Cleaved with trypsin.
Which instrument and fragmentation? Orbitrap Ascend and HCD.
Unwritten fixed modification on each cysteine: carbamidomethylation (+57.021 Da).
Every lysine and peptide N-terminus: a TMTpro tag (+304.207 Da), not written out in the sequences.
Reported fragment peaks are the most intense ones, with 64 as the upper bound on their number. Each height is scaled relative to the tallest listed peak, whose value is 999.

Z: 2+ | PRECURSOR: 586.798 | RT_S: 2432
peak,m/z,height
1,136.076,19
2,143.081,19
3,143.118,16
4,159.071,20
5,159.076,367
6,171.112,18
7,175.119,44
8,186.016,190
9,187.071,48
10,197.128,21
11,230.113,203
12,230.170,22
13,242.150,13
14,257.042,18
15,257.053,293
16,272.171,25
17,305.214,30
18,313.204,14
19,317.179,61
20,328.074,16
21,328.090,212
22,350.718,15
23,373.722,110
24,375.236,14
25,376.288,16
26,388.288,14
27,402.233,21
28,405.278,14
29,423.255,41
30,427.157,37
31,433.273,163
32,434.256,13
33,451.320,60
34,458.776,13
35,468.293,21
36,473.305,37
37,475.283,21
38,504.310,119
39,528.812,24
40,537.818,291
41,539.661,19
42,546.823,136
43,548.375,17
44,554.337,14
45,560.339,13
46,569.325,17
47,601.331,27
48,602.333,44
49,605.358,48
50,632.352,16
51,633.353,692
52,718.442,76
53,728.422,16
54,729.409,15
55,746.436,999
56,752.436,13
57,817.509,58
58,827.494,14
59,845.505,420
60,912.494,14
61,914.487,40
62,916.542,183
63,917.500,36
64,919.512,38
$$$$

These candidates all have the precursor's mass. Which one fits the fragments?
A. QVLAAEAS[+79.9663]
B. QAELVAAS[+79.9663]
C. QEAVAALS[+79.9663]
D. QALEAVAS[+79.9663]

B = QAELVAAS[+79.9663]. b and y ions with a match: 4 for A, 10 for B, 3 for C and 7 for D.

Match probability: 99%
Peak labels: 143.08 is internal AA | 143.12 is internal VA-CO | 159.08 is y2-H3PO4 | 171.11 is internal VA | 186.02 is y1 | 230.11 is y3-H3PO4 | 242.15 is internal VAA | 257.05 is y2 | 305.21 is cleaved tag | 328.09 is y3 | 405.28 is a1 | 427.16 is y4 | 433.27 is b1 | 504.31 is b2 | 605.36 is a3 | 633.35 is b3 | 718.44 is a4 | 728.42 is b4-H2O | 729.41 is b4-NH3 | 746.44 is b4 | 817.51 is a5 | 827.49 is b5-H2O | 845.51 is b5 | 916.54 is b6